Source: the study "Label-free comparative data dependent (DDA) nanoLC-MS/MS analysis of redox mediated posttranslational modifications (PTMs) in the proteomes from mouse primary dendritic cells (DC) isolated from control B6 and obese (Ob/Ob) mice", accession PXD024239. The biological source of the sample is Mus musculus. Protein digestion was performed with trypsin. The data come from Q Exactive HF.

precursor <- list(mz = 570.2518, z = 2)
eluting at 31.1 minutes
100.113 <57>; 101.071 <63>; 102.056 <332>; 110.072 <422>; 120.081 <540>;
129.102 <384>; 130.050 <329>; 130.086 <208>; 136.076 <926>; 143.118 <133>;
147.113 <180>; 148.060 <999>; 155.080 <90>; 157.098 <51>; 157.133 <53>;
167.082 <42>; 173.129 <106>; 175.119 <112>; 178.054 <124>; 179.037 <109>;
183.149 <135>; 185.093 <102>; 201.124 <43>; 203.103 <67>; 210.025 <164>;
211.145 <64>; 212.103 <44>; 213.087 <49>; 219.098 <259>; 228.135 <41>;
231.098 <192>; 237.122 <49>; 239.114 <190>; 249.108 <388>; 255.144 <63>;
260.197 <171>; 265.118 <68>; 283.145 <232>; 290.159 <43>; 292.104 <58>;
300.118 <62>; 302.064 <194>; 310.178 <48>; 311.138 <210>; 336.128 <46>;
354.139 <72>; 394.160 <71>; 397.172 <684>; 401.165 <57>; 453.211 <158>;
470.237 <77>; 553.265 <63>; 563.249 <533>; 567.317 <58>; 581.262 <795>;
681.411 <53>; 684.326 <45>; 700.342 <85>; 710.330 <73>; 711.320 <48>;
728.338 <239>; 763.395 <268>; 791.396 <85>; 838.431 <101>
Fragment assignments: 148.06 is y1 +E; 249.11 is y2 +T; 239.11 is b2 +HT; 354.14 is b3 +D; 453.21 is b4 +V; 581.26 is b5 +Q; 728.34 is b6 +F; 130.05 is y1-H2O; 231.10 is y2-H2O; 394.16 is y3-H2O; 336.13 is b3-H2O; 710.33 is b6-H2O; 700.34 is a6; 228.14 is internal VQ; 237.12 is internal YT-CO; 265.12 is internal YT; 283.15 is internal FY-CO; 311.14 is internal FY; 101.07 is imm(Q); 102.06 is imm(E); 110.07 is imm(H); 120.08 is imm(F); 136.08 is imm(Y)
Sequences that fit:
- HTDVQFYTE (very strong)
PTMs: none; Formula: C51H70N12O18; Theoretical neutral mass: 1138.4931 Da; Error: -3.6 ppm; Bond coverage: 7 of 8; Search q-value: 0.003; Termini: one end was not made by the enzyme